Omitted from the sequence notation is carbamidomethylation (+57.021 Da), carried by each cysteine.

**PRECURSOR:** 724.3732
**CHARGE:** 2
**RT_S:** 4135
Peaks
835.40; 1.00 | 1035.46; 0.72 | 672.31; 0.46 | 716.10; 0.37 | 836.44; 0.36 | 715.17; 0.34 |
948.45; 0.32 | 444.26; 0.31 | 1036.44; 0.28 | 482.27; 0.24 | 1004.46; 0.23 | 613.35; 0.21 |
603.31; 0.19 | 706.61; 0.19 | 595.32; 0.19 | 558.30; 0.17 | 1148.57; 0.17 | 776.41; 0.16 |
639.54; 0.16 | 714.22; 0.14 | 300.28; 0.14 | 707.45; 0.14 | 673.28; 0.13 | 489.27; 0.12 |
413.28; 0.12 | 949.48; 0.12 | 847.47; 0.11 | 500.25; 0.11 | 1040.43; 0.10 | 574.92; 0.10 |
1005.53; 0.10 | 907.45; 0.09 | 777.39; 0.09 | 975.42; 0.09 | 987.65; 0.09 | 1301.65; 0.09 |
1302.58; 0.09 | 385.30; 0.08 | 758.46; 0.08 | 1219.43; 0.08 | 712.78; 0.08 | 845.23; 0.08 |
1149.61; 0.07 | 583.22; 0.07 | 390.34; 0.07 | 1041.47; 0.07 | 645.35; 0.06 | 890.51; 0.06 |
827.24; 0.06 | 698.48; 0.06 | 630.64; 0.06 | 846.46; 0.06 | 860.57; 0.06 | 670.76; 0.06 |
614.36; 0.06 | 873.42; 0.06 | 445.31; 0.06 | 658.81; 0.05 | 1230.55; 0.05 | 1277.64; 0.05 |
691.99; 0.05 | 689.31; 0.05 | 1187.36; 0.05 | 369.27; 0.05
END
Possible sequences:
  VAEISLYNNPEAK, confident, 99%
Modified residues: none | Calculated mass: 1446.7355 Da | Intensity explained: 72% | Residues whose order the peaks leave open: V1-A2, P10-E11
Marked peaks:
| m/z | ion |
|---|---|
| 444.26 | y4 |
| 558.30 | y5 |
| 672.31 | y6 |
| 835.40 | y7 |
| 948.45 | y8 |
| 1035.46 | y9 |
| 1148.57 | y10 |
| 574.92 | y10++ |
| 1277.64 | y11 |
| 639.54 | y11++ |
| 300.28 | b3 |
| 413.28 | b4 |
| 500.25 | b5 |
| 613.35 | b6 |
| 776.41 | b7 |
| 890.51 | b8 |
| 1004.46 | b9 |
| 1230.55 | b11 |
| 1301.65 | b12 |
| 482.27 | b5-H2O |
| 595.32 | b6-H2O |
| 758.46 | b7-H2O |
| 873.42 | b8-NH3 |
| 385.30 | a4 |
| 715.17 | precursor-H2O++ |
| 445.31 | y4 M+1 |
| 614.36 | b6 M+1 |
| 673.28 | y6 M+1 |
| 777.39 | b7 M+1 |
| 836.44 | y7 M+1 |
| 949.48 | y8 M+1 |
| 1005.53 | b9 M+1 |
| 1036.44 | y9 M+1 |
| 1149.61 | y10 M+1 |
| 1302.58 | b12 M+1 |

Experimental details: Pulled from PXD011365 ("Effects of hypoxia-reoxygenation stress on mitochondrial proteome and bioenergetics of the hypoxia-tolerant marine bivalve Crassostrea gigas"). Sample species: Magallana gigas. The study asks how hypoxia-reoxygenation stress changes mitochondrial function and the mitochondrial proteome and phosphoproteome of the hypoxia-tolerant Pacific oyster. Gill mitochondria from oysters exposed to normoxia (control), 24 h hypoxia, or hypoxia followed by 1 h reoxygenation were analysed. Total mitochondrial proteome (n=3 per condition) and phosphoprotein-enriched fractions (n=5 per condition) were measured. Recorded for this sample: material: gill mitochondria; extract: phosphoprotein-enriched mitochondrial proteins. Enzymatic digestion was performed using trypsin. Dissociation method: CID. Low-resolution MS/MS; allow 0.5 m/z on fragment masses.